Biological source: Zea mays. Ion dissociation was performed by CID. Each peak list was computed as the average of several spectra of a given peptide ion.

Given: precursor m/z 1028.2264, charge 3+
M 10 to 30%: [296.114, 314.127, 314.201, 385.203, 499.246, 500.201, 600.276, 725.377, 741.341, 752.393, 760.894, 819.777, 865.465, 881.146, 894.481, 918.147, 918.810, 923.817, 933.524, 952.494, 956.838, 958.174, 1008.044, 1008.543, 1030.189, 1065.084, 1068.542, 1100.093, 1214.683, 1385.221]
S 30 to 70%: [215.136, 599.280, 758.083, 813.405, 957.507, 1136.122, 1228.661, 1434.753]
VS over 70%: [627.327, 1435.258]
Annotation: 215.136 = y2 +PV, 314.201 = y3 +V, 627.327 = y6 +PSE, 813.405 = y7 +W, 1068.542 = y10 +LAA, 499.246 = b6, 752.393 = b9 +PGV, 865.465 = b10 +L, 725.377 = b15²⁺, 760.894 = b16²⁺ +A, 894.481 = b19²⁺ +PGL, 1008.044 = b21²⁺ +NI, 1100.093 = b23²⁺ +LA, 1228.661 = b25²⁺ +AW, 1385.221 = b28²⁺ +PSE, 1434.753 = b29²⁺ +V, 314.127 = int PSE, 500.201 = int WPSE, 1008.543 = b21²⁺ M+1, 1435.258 = b29²⁺ M+1
Ranking:
- GPSVASPGVLKPDIMAPGLNILAAWPSEVPV, high
Elemental formula: C142H228N34O40S
Theoretical neutral mass: 3081.6573 Da
Matched intensity: 57%
Bonds covered: 12 of 30
Residues whose order the peaks leave open: G1-S6, P7-V9, K11-M15, P17-L19, N20-I21, L22-A23, P26-E28, P30-V31